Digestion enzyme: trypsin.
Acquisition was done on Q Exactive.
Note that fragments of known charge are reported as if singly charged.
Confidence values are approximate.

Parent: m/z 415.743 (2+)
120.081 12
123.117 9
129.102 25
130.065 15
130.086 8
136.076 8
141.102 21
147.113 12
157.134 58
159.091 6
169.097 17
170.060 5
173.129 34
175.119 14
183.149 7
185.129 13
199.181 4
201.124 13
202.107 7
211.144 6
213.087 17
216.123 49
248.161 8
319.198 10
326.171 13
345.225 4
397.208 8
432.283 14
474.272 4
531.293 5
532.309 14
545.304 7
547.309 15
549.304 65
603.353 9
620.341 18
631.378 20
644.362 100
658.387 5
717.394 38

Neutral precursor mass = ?
It is 829.471 Da, since (m/z − 1.00728) × 2 gives that value.

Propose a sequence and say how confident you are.
LPAPGTFK
How sure: very high, 98%

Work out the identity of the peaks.
147.113 -> y1 | 549.304 -> y5 | 620.341 -> y6 | 717.394 -> y7 | 211.144 -> b2 | 129.102 -> y1-H2O | 130.086 -> y1-NH3 | 531.293 -> y5-H2O | 183.149 -> a2 | 120.081 -> immonium F

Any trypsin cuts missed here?
Zero missed sites.

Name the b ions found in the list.
b2.

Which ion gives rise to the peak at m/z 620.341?
Ion: y6. m/z: 620.341. Corresponds to the last 6 residues (APGTFK), charge 1+.